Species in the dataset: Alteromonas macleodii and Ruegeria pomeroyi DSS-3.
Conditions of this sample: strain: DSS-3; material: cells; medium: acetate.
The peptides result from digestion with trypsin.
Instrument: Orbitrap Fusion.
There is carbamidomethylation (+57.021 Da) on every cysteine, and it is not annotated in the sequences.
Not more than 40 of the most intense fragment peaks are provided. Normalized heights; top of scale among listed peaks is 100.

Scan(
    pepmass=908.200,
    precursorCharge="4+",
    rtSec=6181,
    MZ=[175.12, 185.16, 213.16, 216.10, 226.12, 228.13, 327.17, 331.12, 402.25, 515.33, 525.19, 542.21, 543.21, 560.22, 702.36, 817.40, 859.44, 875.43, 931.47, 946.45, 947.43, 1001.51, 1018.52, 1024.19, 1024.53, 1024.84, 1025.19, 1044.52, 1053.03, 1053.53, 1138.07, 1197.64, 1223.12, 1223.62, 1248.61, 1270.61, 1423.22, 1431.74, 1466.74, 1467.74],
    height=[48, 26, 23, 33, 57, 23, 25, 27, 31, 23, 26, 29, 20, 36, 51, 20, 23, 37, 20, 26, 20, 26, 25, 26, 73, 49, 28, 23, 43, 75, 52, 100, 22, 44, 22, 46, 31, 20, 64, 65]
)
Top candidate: TNDTGAPQTEGLGLGLGGEN(-nh3)GLKPGDPVALDQHYVR
Certainty: very weak, 35%
Alternatives: none of these - moderate, 65%
Neutral mass: 3628.771 Da
Explained peaks: 1197.64 y10+, 1053.53 y20++ iso1, 1024.53 y30+++ iso1, 1467.74 y13+ iso1, 1466.74 y13+, 226.12 internal PQ, 1138.07 y22++, 702.36 y5+, 175.12 y1+, 1223.62 y24++ iso1, 1053.03 y20++, 560.22 b6+, 216.10 b2+, 1423.22 y28++, 542.21 b6-H2O+, 331.12 b3+, 1024.19 y30+++, 1001.51 y8+, 327.17 internal PQT, 228.13 internal GLG, 1044.52 y20-NH3++, 1223.12 y24++, 931.47 y17++, 543.21 b6-NH3+, 817.40 y6+